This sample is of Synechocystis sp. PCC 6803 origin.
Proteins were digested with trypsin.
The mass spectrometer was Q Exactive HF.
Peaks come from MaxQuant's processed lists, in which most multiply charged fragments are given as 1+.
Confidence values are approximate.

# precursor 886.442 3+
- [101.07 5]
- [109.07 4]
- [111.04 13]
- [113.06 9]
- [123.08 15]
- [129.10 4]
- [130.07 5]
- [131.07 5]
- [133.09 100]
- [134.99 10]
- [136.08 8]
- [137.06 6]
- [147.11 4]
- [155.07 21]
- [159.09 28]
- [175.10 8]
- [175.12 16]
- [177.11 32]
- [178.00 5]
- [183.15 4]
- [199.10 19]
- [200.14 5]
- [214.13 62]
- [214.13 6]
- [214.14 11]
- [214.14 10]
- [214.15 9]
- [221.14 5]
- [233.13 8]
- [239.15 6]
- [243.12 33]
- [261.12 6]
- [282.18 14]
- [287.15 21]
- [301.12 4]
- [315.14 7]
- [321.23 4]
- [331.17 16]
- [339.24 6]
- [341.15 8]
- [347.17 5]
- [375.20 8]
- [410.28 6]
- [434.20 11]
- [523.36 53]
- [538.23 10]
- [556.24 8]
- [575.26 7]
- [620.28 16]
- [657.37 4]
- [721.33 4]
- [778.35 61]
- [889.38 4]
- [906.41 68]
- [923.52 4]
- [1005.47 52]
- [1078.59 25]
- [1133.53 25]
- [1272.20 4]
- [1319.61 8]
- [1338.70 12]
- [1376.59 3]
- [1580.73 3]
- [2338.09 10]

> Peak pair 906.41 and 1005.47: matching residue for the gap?
For a gap of 99.06, the match is valine (V), with residue mass 99.07.

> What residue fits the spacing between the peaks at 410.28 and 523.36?
The residue matching the gap of 113.08 is leucine or isoleucine (L/I), residue mass 113.08.

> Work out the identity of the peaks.
175.12: y1; 347.17: y3; 434.20: y4; 620.28: y5; 721.33: y6; 778.35: y7; 906.41: y8; 1005.47: y9; 1133.53: y10; 1319.61: y11; 339.24: b3; 410.28: b4; 523.36: b5; 1078.59: b11; 1338.70: b13; 889.38: y8-NH3; 321.23: b3-H2O; 233.13: PY-CO internal; 261.12: PY internal; 287.15: WQ-CO internal; 315.14: WQ internal; 341.15: PGAD internal; 556.24: PGADNT internal; 575.26: PYWQ internal; 101.07: Imm-Q; 136.08: Imm-Y; 159.09: Imm-W

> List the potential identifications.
{"KPIAIPGADNTPYWQVQGTWSGDR": "99%"}

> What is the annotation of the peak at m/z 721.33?
Peak at m/z 721.33, assigned y6: the last 6 residues (TWSGDR), charge 1+.

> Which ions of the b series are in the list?
b3, b4, b5, b11 and b13.

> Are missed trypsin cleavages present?
No missed sites.

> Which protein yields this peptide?
Sll0272 protein (sll0272, P74394), residues 69 to 92.